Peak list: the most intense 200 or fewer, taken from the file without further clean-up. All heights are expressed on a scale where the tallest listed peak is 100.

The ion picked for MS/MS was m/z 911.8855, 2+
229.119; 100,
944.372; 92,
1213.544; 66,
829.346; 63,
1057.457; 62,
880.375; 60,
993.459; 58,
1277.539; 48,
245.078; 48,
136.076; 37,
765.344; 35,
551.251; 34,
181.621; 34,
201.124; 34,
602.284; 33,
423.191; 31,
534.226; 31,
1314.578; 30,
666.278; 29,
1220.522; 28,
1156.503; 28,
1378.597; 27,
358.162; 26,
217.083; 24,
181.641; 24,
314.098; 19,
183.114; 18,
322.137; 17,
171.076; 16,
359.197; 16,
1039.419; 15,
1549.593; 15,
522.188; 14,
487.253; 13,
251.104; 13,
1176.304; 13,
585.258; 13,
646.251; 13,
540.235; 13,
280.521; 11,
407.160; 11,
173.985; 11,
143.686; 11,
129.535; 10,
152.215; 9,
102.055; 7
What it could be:
* LDESTGYIDYDQM[Oxidation]EK (confidence 99%)
Modifications: oxidation on M13
Formula: C77H115N17O32S
Calculated monoisotopic mass: 1821.7615 Da
Share of listed intensity explained: 77%
Measured neutral mass: 1821.756 Da
Assigned peaks: 423.191 = y(3), 551.251 = y(4), 666.278 = y(5), 829.346 = y(6), 944.372 = y(7), 1057.457 = y(8), 1220.522 = y(9), 1277.539 = y(10), 1378.597 = y(11), 229.119 = b(2), 358.162 = b(3), 359.197 = y(3)-CH4SO, 487.253 = y(4)-CH4SO, 534.226 = y(4)-NH3, 602.284 = y(5)-CH4SO, 765.344 = y(6)-CH4SO, 880.375 = y(7)-CH4SO, 993.459 = y(8)-CH4SO, 1213.544 = y(10)-CH4SO, 585.258 = b(6)-H2O, 201.124 = a(2), 217.083 = int ES, 245.078 = int DE, 407.160 = int YDQ, 522.188 = int DYDQ, 102.055 = E immonium, 136.076 = Y immonium

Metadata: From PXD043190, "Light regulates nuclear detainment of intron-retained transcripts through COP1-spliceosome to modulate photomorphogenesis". Taxonomy: Arabidopsis thaliana. Sample details: genotype: DCS2 overexpression (YFP tag); treatment: immunoprecipitation bait DCS2 (YFP tag). Digestion protease: trypsin. Acquisition details: instrument Orbitrap Fusion, fragmentation HCD.